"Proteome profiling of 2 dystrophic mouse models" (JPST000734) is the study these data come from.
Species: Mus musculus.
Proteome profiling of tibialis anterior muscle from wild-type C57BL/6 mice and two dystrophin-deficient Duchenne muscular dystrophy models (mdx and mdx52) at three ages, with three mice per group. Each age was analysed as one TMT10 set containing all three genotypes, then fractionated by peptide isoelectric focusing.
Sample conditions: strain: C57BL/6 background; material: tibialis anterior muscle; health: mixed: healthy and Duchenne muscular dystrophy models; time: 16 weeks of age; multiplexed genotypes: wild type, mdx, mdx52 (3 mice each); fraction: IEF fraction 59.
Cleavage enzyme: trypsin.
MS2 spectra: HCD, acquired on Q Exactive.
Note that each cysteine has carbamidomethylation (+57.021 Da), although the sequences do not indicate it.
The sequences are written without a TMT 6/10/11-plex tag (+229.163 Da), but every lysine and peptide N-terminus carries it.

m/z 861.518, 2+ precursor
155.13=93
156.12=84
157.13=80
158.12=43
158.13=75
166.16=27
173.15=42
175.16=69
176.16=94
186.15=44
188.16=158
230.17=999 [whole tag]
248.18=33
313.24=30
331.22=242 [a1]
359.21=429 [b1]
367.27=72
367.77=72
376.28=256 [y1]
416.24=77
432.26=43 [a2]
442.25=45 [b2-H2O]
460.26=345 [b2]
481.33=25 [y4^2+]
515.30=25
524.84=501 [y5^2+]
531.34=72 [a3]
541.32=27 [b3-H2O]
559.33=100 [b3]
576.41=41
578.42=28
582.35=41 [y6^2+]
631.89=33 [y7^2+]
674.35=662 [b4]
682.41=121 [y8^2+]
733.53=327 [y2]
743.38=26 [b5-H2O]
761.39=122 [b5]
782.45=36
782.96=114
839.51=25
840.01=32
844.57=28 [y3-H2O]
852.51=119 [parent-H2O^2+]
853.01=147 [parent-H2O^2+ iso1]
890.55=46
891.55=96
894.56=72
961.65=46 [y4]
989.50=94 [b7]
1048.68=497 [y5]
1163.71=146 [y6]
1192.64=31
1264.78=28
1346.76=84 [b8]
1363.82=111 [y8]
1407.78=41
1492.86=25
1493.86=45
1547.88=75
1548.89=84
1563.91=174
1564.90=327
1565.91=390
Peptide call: ETVDSVEKK - 99%
Elemental formula: C67[13C]12H135N14[15N]3O24
Matched intensity: 67%
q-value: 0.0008
Species: Mus musculus
Precursor neutral mass: 1721.021 Da
Order not shown by the fragments: V6-E7